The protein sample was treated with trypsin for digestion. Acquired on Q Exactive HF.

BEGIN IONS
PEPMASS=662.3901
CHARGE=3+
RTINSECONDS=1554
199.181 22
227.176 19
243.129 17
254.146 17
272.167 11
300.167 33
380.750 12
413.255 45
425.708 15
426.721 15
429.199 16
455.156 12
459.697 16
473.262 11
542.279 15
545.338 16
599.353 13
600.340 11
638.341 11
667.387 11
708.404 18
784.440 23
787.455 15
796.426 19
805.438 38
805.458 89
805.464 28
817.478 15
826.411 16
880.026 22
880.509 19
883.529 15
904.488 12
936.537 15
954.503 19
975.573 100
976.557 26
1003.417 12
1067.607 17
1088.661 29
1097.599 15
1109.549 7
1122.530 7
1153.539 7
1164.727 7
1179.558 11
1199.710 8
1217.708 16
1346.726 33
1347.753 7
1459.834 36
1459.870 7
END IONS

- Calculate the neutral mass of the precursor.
  In daltons, 1984.148, from (m/z − 1.00728) × 3.

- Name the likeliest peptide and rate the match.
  {"ILWLLEELGLPYEIKR": 0.99}

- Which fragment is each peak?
  199.18 is a2, 227.18 is b2, 413.26 is b3, 429.20 is int EELG, 545.34 is y4, 600.34 is y10-H2O^2, 708.40 is y5, 787.46 is y6-H2O, 805.46 is y6, 936.54 is y15^2, 975.57 is y8, 1067.61 is b9, 1088.66 is y9, 1217.71 is y10, 1346.73 is y11, 1459.83 is y12

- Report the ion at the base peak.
  m/z 975.573 = y8; the last 8 residues (GLPYEIKR), charge 1+.